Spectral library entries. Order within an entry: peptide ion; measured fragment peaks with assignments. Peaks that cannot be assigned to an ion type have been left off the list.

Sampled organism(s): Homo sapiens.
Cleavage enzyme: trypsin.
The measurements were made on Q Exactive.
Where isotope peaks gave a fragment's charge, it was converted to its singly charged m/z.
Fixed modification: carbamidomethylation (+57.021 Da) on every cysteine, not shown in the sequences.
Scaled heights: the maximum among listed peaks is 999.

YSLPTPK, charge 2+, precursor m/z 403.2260
129.102	179	y1-H2O
130.086	57	y1-NH3
136.076	999	immonium Y
147.113	104	y1
171.112	35	internal PT-CO
181.097	22	internal PT-H2O
199.107	62	internal PT
223.108	103	a2
226.155	51	y2-H2O
233.092	31	b2-H2O
244.165	360	y2
251.102	42	b2
345.212	25	y3
424.253	115	y4-H2O
442.267	111	y4
555.349	74	y5
624.375	11	y6-H2O
Conf.: 99%

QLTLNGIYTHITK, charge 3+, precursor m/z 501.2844
101.072	116	a1
110.072	342	immonium H
129.103	269	y1-H2O
130.087	163	y1-NH3
136.076	484	immonium Y
147.113	220	y1
214.155	224	a2
224.140	116	b2-H2O
225.124	92	b2-NH3
242.150	109	b2
248.161	196	y2
285.157	144	internal LNG
325.188	137	b3-H2O
326.170	116	b3-NH3
352.198	149	internal THI
361.245	123	y3
384.167	97	internal YTH-H2O
402.179	360	internal YTH
438.273	83	b4-H2O
498.305	225	y4
515.265	230	internal IYTH
552.313	94	b5-H2O
599.350	546	y5
609.335	630	b6-H2O
762.415	999	y6
932.516	167	y8
1046.563	152	y9
Conf.: 99%

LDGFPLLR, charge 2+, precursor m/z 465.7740
112.087	12	immonium R-NH3
120.081	173	immonium F
157.107	12	y1-H2O
158.092	35	y1-NH3
173.055	14	internal DG
175.119	249	y1
183.149	67	internal PL-CO
199.180	31	internal LL-CO
201.123	198	a2
211.144	96	internal PL
227.175	27	internal LL
229.118	241	b2
249.674	57	y4++
271.176	71	y2-NH3
286.140	225	b3
288.203	39	y2
302.150	26	internal GFP
320.124	22	internal DGF
324.228	46	internal PLL
384.260	20	y3-NH3
401.287	41	y3
415.233	10	internal GFPL
417.177	13	internal DGFP
481.313	172	y4-NH3
498.340	999	y4
645.408	142	y5
685.402	20	y6-NH3
702.429	799	y6
799.446	26	y7-H2O
800.434	30	y7-NH3
817.456	596	y7
Conf.: 99%

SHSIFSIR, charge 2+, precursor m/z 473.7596
110.072	272	immonium H
112.087	21	immonium R-NH3
120.081	132	immonium F
158.092	44	y1-NH3
173.128	111	internal SI-CO
175.119	208	y1
197.103	149	a2
201.123	93	internal SI
207.087	58	b2-H2O
225.098	675	b2
235.108	16	internal FS
271.176	39	y2-NH3
288.203	15	y2
294.120	68	b3-H2O
312.129	84	b3
330.181	19	internal SIF-H2O
348.194	21	internal SIF
358.209	59	y3-NH3
375.234	54	y3
435.227	20	internal SIFS
505.278	43	y4-NH3
522.304	159	y4
635.387	262	y5
704.408	90	y6-H2O
722.420	999	y6
841.468	113	y7-H2O
859.478	101	y7
946.508	20	p
Conf.: 99%

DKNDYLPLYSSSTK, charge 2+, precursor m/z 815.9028
129.102	389	y1-H2O
130.087	34	y1-NH3
136.076	122	immonium Y
147.113	56	y1
183.150	49	internal LP-CO
211.144	52	internal LP
226.119	210	b2-H2O
227.102	34	b2-NH3
230.077	41	internal ND
244.130	120	b2
248.160	50	y2
335.192	55	y3
340.162	26	b3-H2O
341.146	44	b3-NH3
358.172	63	b3
374.208	40	internal YLP
393.141	126	internal NDY
422.225	76	y4
456.174	31	b4-NH3
461.239	35	internal PLYS
473.198	106	b4
506.223	28	internal NDYL
509.257	181	y5
608.267	30	a5
636.264	39	b5
672.319	98	y6
721.352	44	a6
732.323	34	b6-NH3
749.346	91	b6
785.399	57	y7
864.448	58	y8-H2O
882.457	999	y8
995.541	215	y9
1158.601	89	y10
1273.627	129	y11
1387.671	140	y12
1630.792	235	p
Conf.: 99%